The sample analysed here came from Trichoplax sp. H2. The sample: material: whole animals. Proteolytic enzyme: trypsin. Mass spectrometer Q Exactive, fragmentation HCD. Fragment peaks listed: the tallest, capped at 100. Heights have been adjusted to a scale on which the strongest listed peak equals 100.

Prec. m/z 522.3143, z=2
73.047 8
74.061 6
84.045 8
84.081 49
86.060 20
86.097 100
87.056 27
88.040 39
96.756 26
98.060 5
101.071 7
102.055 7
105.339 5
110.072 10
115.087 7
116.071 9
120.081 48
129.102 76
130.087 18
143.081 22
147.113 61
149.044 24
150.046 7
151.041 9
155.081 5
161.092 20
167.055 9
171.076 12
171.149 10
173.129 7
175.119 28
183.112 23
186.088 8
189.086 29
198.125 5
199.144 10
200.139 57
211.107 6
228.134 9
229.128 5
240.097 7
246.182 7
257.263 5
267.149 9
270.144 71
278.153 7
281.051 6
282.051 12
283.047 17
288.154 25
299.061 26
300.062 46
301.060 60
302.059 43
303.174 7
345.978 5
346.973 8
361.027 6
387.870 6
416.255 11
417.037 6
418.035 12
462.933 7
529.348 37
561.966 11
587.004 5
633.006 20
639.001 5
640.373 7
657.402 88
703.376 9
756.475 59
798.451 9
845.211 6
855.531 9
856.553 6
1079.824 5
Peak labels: y1 +R = 175.12 | y2 +Q = 303.17 | y3 +I = 416.26 | y4 +L = 529.35 | y5 +Q = 657.40 | y6 +V = 756.48 | y7 +V = 855.53 | b2 +ST = 189.09 | b3 +V = 288.15 | y5-NH3 = 640.37 | b2-H2O = 171.08 | b3-H2O = 270.14 | a2 = 161.09 | imm(T) = 74.06 | imm(Q-NH3) = 84.05 | imm(L/I) = 86.10 | imm(Q) = 101.07
Candidate: STVVQLIQR 0.99
Modified residues: none | Elemental formula: C45H82N14O14 | Precursor mass error: +0.5 ppm | Intensity explained: 34% | Backbone bonds with an ion: 7 of 8 | Order not fixed by the main ion series: S1-T2